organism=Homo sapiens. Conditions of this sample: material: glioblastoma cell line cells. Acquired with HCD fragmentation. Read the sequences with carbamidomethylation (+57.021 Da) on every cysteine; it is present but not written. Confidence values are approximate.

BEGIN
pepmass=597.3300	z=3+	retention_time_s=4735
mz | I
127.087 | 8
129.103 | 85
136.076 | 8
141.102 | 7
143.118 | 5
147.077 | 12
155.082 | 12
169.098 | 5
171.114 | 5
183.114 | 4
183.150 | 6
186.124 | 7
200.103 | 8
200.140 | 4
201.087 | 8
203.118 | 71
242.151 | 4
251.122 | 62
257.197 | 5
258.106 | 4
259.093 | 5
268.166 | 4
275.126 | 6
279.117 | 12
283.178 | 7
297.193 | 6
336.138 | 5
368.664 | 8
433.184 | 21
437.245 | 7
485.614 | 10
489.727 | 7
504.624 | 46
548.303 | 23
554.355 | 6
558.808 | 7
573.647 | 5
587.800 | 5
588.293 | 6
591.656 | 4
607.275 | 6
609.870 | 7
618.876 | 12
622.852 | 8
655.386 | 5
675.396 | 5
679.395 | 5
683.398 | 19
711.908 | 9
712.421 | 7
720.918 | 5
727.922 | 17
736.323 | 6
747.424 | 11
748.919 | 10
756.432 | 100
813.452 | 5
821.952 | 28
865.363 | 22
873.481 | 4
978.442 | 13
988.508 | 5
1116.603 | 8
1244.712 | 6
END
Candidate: FMGPLKKDRIAKEEGA
Probability: 0.99
Other contenders: none in contention
Monoisotopic mass: 1788.9556 Da; Precursor error: +7.0 ppm; Share of listed intensity explained: 51%; Taxon: Homo sapiens; Measured neutral mass: 1788.968 Da; Order taken from the database: R9-E14, G15-A16
Assigned peaks: 127.087 int(GP-28); 147.077 y2; 155.082 int(GP); 200.140 int(AK); 251.122 a2; 257.197 int(KK); 258.106 y3-18; 259.093 int(EE); 268.166 int(GPL); 279.117 b2; 336.138 b3; 437.245 y8^2+; 485.614 y13^3+; 504.624 y14^3+; 548.303 y15^3+; 558.808 y10^2+; 591.656 prec-17^3+; 622.852 y11^2+; 679.395 y12^2+; 727.922 y13^2+; 747.424 y14-18^2+; 748.919 b13-18^2+; 756.432 y14^2+; 813.452 b14-18^2+; 821.952 y15^2+; 873.481 y8; 988.508 y9; 1116.603 y10